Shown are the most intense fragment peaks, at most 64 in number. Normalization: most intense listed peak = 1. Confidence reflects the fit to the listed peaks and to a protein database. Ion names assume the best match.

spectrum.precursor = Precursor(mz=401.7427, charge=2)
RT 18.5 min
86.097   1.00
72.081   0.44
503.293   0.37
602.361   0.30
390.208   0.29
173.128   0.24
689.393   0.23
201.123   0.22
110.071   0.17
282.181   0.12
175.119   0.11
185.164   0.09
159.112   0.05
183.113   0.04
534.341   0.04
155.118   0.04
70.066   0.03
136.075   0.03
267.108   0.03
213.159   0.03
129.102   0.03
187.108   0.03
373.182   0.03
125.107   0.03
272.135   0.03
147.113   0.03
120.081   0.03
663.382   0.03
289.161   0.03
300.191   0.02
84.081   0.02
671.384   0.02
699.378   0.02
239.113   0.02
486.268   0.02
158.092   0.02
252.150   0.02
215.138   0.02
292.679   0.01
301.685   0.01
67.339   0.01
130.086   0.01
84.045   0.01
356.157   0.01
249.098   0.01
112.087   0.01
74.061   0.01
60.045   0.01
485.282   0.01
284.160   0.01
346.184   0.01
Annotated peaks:
mz,ion
86.10,immonium L/I
72.08,immonium V
503.29,y4
602.36,y5
390.21,y3
173.13,a2
689.39,y6
201.12,b2
282.18,b3-H2O
175.12,y1
185.16,internal VI-CO
159.11,internal SV-CO
183.11,b2-H2O
213.16,internal VI
187.11,internal SV
373.18,y3-NH3
272.14,y2-NH3
289.16,y2
300.19,b3
671.38,y6-H2O
486.27,y4-NH3
158.09,y1-NH3
252.15,y4²⁺
215.14,internal IT
292.68,y5-H2O²⁺
301.69,y5²⁺
112.09,immonium R-NH3
74.06,immonium T
60.05,immonium S
485.28,y4-H2O
Match: LSVITNR
ID confidence: confident
Close rivals: n/a
PTMs: none
Calculated mass: 801.4709 Da
Mass error: -0.0 ppm
Bonds covered: 6 of 6
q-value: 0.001
Species: Nezara viridula
Measured neutral mass: 801.471 Da

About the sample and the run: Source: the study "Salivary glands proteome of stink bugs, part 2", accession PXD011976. Organism: Nezara viridula. Recorded for this sample: material: salivary glands; sex and stage: mature female; extract: soluble protein extract, trypsin digest. The sample was digested using trypsin. Note that the instrument was Q Exactive Plus.